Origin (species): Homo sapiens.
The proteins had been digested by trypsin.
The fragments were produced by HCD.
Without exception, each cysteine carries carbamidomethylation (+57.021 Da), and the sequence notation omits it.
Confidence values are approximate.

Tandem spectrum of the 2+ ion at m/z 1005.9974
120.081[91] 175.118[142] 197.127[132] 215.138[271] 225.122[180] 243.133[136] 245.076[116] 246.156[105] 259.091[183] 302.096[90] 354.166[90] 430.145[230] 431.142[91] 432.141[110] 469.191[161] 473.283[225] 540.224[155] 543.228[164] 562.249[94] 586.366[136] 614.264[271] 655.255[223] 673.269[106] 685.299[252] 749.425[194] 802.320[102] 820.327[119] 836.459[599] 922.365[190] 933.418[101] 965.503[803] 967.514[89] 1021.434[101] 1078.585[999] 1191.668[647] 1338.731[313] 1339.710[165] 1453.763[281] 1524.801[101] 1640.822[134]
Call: ELEDADFLLESYLNLAR
Confidence: 99%
Modified residues: none
Monoisotopic mass: 2009.9946 Da
Mass error: -7.1 ppm
Explained intensity: 76%
Bonds covered: 13 of 16
Species: Homo sapiens
Precursor neutral mass: 2009.980 Da
Residues the ladder does not order: E1-L2, E3-D4, N14-L15
What each peak is:
- 1078.585: y9
- 965.503: y8
- 1191.668: y10
- 836.459: y7
- 1338.731: y11
- 1453.763: y12
- 215.138: a2
- 473.283: y4
- 655.255: b6-H2O
- 749.425: y6
- 225.122: b2-H2O
- 469.191: b4-H2O
- 540.224: b5-H2O
- 175.118: y1
- 586.366: y5
- 243.133: b2
- 820.327: b7
- 245.076: internal ED
- 673.269: b6
- 246.156: y2
- 802.320: b7-H2O
- 933.418: b8
- 1524.801: y13
- 120.081: imm(F)
- 431.142: internal EDAD
- 302.096: internal DAD
- 354.166: b3-H2O